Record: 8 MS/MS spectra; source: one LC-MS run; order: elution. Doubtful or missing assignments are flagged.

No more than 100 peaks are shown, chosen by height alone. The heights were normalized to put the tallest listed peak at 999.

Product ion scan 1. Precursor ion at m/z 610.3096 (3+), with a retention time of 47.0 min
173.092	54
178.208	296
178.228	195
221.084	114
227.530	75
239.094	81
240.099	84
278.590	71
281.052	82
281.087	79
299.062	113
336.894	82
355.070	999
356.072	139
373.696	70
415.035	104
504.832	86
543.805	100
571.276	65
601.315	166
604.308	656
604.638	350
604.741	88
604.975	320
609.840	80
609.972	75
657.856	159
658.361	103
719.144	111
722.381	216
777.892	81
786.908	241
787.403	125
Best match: QQEELDRK[+114.0429]AAELER
Conf.: good, 90%
PTMs: a diglycine remnant of ubiquitin on K8
Backbone bonds with an ion: 6 of 13
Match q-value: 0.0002
Stretches of unproven order: R7-K8, A9-R14
Assignments:
- 240.099: b(2)-17
- 543.805: y(8)^2
- 571.276: b(8)^2
- 601.315: y(9)^2
- 604.308: precursor-18^3
- 604.638: precursor-18^3 isotope
- 604.975: precursor-18^3 2nd isotope
- 657.856: y(10)^2
- 658.361: y(10)^2 isotope
- 722.381: y(11)^2
- 777.892: y(12)-18^2
- 786.908: y(12)^2
- 787.403: y(12)^2 isotope

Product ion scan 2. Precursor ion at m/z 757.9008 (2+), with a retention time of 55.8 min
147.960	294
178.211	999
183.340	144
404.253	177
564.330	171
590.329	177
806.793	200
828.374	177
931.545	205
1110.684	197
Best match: ESNGPVK[+114.0429]VWGSIK
Conf.: good, 90%
PTMs: a diglycine remnant of ubiquitin on K7
Backbone bonds with an ion: 4 of 12
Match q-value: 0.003
Stretches of unproven order: E1-G4, P5-V6, K7-V8, G10-K13
Assignments:
- 404.253: y(4)
- 564.330: y(9)^2
- 590.329: y(5)
- 931.545: y(7)

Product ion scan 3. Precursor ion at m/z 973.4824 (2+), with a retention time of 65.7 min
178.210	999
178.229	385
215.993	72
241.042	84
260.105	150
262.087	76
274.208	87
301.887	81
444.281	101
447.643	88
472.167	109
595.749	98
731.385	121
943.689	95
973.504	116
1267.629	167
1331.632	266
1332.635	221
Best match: MQLK[+114.0429]PM[+15.9949]EINPEMLNK
Conf.: tentative, 60%
Assignments:
- 260.105: b(2)
- 731.385: y(6)
- 1267.629: y(11)-64
- 1331.632: y(11)
- 1332.635: y(11) isotope

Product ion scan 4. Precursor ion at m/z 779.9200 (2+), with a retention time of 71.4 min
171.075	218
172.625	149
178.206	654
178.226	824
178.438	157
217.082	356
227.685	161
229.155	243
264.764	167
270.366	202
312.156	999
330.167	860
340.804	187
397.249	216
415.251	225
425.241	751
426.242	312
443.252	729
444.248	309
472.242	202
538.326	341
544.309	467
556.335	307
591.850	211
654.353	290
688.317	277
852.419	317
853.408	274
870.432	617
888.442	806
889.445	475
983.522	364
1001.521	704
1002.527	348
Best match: ESLLLSEQK[+114.0429]TSLP
Conf.: good, 90%
PTMs: a diglycine remnant of ubiquitin on K9
Backbone bonds with an ion: 5 of 12
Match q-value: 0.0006
Stretches of unproven order: E1-S2, S6-S11, L12-P13
Assignments:
- 217.082: b(2)
- 229.155: y(2)
- 312.156: b(3)-18
- 330.167: b(3)
- 425.241: b(4)-18
- 426.242: b(4)-18 isotope
- 443.252: b(4)
- 538.326: b(5)-18
- 544.309: internal K[+114.0429]TSL
- 556.335: b(5)

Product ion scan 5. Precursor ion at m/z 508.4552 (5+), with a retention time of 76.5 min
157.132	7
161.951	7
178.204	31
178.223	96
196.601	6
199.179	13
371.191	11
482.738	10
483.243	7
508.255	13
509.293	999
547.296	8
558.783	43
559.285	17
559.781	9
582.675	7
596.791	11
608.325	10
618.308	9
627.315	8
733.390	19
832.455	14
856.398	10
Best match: K[+114.0429]KYDVDTLDMVFLDHWKDR
Conf.: tentative, 55%
Not ruled out: KK[+114.0429]YDVDTLDMVFLDHWKDR (speculative, 30%)
Assignments (first sequence):
- 371.191: y(5)^2
- 482.738: b(7)^2
- 483.243: b(7)^2 isotope
- 558.783: y(8)^2
- 559.285: y(8)^2 isotope
- 596.791: b(9)^2
- 856.398: y(6)

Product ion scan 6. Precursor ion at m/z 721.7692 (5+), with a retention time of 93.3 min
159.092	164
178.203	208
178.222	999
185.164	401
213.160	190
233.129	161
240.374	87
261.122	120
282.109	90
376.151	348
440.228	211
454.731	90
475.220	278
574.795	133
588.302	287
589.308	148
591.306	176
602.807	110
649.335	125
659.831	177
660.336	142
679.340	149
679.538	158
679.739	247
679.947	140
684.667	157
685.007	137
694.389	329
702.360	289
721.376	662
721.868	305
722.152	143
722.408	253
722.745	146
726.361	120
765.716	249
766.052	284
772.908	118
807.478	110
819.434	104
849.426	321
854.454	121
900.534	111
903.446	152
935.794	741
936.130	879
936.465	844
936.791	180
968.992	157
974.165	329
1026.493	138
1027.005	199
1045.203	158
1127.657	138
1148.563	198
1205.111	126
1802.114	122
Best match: VIPYDVLPDWLK[+114.0429]DNDYLLHGHRPPMPSFR
Conf.: good, 90%
PTMs: a diglycine remnant of ubiquitin on K12
Backbone bonds with an ion: 10 of 28
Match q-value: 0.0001
Stretches of unproven order: V1-I2, P3-D5, V6-L7, D9-K12, N14-D15, G20-R29
Assignments:
- 159.092: immonium W
- 185.164: a(2)
- 213.160: b(2)
- 376.151: internal PYD
- 440.228: y(11)^3
- 475.220: internal PYDV
- 588.302: b(5)
- 589.308: b(5) isotope
- 591.306: y(10)^2
- 659.831: y(11)^2
- 660.336: y(11)^2 isotope
- 679.340: y(27)^5
- 679.538: y(27)^5 isotope
- 679.739: y(27)^5 2nd isotope
- 684.667: y(17)^3
- 685.007: y(17)^3 isotope
- 772.908: y(13)^2
- 854.454: y(14)^2
- 903.446: y(21)^3
- 935.794: y(22)^3
- 936.130: y(22)^3 isotope
- 936.465: y(22)^3 2nd isotope
- 968.992: y(16)^2
- 1026.493: y(17)^2

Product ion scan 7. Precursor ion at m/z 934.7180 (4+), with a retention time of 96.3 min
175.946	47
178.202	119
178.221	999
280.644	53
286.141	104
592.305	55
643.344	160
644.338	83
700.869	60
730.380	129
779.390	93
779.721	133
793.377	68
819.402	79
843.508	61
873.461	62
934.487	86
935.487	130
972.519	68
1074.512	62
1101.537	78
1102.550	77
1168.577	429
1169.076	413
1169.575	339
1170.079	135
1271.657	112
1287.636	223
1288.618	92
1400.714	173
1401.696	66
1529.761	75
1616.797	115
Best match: DGIEPGHIPGTVNIPFTDFLSQEGLEK[+114.0429]SPEEIR
Conf.: good, 90%
PTMs: a diglycine remnant of ubiquitin on K27
Backbone bonds with an ion: 12 of 32
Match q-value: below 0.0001
Stretches of unproven order: D1-I3, E4-I8, P9-T11, V12-N13, P15-T17, D18-Q22, G24-L25, P29-R33
Assignments:
- 286.141: b(3)
- 643.344: y(5)
- 700.869: b(14)^2
- 730.380: y(6)
- 779.390: y(19)^3
- 779.721: y(19)^3 isotope
- 819.402: b(8)
- 873.461: b(17)^2
- 972.519: y(7)
- 1074.512: b(11)
- 1101.537: y(8)
- 1102.550: y(8) isotope
- 1168.577: b(22)^2
- 1169.076: b(22)^2 isotope
- 1169.575: b(22)^2 2nd isotope
- 1170.079: b(22)^2 3rd isotope
- 1271.657: y(10)
- 1287.636: b(13)
- 1400.714: b(14)
- 1401.696: y(24)-18^2

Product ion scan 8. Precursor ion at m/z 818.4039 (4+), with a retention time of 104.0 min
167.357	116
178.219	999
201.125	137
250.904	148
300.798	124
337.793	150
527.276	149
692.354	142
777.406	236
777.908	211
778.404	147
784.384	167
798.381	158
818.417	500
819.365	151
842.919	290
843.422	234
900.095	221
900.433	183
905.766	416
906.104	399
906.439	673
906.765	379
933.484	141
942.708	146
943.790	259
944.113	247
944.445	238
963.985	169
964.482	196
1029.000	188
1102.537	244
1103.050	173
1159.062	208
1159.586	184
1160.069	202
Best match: QSIINPDWNFEK[+114.0429]MGIGGLDKEFSDIFR
Conf.: good, 90%
PTMs: a diglycine remnant of ubiquitin on K12
Backbone bonds with an ion: 8 of 26
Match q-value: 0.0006
Stretches of unproven order: Q1-I4, P6-W8, N9-E11, G14-I15, G16-E21, F22-R27
Assignments:
- 692.354: y(12)^2
- 777.406: y(14)^2
- 777.908: y(14)^2 isotope
- 778.404: y(14)^2 2nd isotope
- 784.384: y(6)
- 842.919: y(15)^2
- 843.422: y(15)^2 isotope
- 905.766: y(22)^3
- 906.104: y(22)^3 isotope
- 906.439: y(22)^3 2nd isotope
- 906.765: y(22)^3 3rd isotope
- 943.790: y(23)^3
- 963.985: y(16)^2
- 964.482: y(16)^2 isotope
- 1159.062: y(19)^2

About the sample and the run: Sample species: Homo sapiens. Recorded for this sample: strain: HEK293T; material: cells; genotype: mysterin RING finger and RZ finger mutant (H4014N/H4509A) overexpression; extract: K-ε-GG ubiquitin remnant peptide enrichment. Enzymatic digestion was performed using trypsin. Instrument: Orbitrap Fusion Lumos (fragmentation by HCD).